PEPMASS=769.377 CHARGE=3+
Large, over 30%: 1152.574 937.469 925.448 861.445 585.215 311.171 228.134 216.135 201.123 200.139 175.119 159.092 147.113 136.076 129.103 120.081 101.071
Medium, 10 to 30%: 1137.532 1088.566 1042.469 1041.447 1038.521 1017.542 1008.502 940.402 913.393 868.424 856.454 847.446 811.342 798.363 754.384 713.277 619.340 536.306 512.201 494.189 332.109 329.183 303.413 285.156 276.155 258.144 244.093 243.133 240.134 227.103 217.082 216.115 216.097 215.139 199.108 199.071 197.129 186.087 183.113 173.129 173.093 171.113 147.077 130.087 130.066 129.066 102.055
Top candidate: LSQPEDQDQINIGNAM(+15.99)FIEK
Confidence: probable, 90%
Matched intensity: 49% | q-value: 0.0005 | Order not fixed by the main ion series: L1-S2, P4-Q7, A15-M16, F17-I18
Fragment matches: Imm-Q at 101.071, Imm-E at 102.055, Imm-F at 120.081, y1-H2O at 129.103, y2-NH3++ at 130.066, y1-NH3 at 130.087, y1 at 147.113, a2 at 173.129, b2-H2O at 183.113, b2 at 201.123, y2-H2O at 258.144, y2 at 276.155, int NIG at 285.156, b3-H2O at 311.171, b3 at 329.183, y4 at 536.306, int PEDQD at 585.215, int PEDQDQ at 713.277, y6 at 754.384, b7 at 798.363, y8-CH4SO at 861.445, y7 at 868.424, b8 at 913.393, y8 at 925.448, y9 at 1038.521, b9 at 1041.447, y10 at 1152.574

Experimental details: The study covers Homo sapiens and Mus musculus. Peptides were produced with trypsin as the protease. Method used for fragmentation: HCD.